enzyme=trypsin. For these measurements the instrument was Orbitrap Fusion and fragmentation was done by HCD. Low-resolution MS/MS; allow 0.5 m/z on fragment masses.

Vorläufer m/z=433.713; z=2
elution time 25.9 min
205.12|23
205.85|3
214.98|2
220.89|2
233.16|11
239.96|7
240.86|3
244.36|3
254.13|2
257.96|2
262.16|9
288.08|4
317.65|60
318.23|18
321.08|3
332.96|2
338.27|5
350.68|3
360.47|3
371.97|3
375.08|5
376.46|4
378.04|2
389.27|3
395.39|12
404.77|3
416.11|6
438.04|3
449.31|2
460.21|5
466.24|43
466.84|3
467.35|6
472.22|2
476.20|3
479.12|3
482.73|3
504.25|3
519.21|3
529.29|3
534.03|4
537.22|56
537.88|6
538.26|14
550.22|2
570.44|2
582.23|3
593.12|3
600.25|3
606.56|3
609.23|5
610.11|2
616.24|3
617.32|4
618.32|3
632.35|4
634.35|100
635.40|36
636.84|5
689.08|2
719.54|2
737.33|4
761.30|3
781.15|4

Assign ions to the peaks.
205.12  a(2)
233.16  b(2)
317.65  y(6) 2+
338.27  y(2)
395.39  y(3)
466.24  y(4)
472.22  b(5)
529.29  b(6)
537.22  y(5)
617.32  y(6)-NH3
634.35  y(6)
635.40  y(6) iso1

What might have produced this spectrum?
MTPAAGYR, probability 99%

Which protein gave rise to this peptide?
Homoarginine-6-hydroxylase 2-ODD-C23.1 (2ODDC23.1, Q84MB6), residues 83 to 90 (not unique: other genes encoding it, 3).

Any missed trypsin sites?
None.

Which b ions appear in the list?
b2, b5 and b6.

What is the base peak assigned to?
m/z: 634.35 | Ion: y(6) | Description: the last 6 residues (PAAGYR), charge 1+